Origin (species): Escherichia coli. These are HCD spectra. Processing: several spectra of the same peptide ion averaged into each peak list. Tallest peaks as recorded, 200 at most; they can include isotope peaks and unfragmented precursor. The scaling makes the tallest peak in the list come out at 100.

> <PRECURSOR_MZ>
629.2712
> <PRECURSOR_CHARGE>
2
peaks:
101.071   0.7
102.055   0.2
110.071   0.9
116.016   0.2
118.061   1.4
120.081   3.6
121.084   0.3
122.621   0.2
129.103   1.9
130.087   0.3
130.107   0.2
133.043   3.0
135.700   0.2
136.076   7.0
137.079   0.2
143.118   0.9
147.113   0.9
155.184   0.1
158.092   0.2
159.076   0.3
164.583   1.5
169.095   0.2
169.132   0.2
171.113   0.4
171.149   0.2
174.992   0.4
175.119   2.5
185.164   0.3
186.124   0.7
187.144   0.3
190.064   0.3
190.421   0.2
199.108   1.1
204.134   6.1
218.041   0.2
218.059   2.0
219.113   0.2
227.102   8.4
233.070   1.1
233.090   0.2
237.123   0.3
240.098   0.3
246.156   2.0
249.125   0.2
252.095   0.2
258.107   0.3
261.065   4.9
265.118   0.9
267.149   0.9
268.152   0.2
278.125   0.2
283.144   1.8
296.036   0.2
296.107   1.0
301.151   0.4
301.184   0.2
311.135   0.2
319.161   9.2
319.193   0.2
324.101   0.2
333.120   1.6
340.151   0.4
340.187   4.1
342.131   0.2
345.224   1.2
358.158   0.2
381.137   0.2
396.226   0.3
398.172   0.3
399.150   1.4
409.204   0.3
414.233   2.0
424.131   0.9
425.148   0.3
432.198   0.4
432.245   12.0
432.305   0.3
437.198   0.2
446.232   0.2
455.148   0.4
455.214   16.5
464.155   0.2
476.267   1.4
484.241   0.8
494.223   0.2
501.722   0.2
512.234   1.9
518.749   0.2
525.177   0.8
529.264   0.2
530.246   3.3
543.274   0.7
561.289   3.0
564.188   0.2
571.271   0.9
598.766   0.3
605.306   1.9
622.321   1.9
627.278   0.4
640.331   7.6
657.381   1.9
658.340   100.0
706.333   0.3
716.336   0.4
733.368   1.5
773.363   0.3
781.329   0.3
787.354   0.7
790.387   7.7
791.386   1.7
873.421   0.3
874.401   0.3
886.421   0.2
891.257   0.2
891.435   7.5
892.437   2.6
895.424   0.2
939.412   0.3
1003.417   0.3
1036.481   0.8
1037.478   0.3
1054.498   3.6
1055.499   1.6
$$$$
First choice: GC[+43.0058]YTGQEMVAR
P(correct): 0.99
Alternative assignments: none
Modifications: carbamylation on C2; Formula: C50H80N16O18S2; Intensity explained: 17%; Bond coverage: 9 of 10; Source protein: tRNA-modifying protein YgfZ (ygfZ, P0ADE8); Position in protein: 227-237; Order taken from the database: G1-C2
Fragment annotation:
imm(Q): 101.071
imm(E): 102.055
imm(Y): 136.076
imm(Y) isotope: 137.079
y1-NH3: 158.092
y1: 175.119
y2: 246.156
y3: 345.224
y4: 476.267
y9-H2O++: 518.749
b5: 525.177
y5: 605.306
y6-NH3: 716.336
y6: 733.368
y7-NH3: 773.363
y7: 790.387
y7 isotope: 791.386
y8-H2O: 873.421
y8-NH3: 874.401
y8: 891.435
y8 isotope: 892.437
y9-H2O: 1036.481
y9-H2O isotope: 1037.478
y9: 1054.498
y9 isotope: 1055.499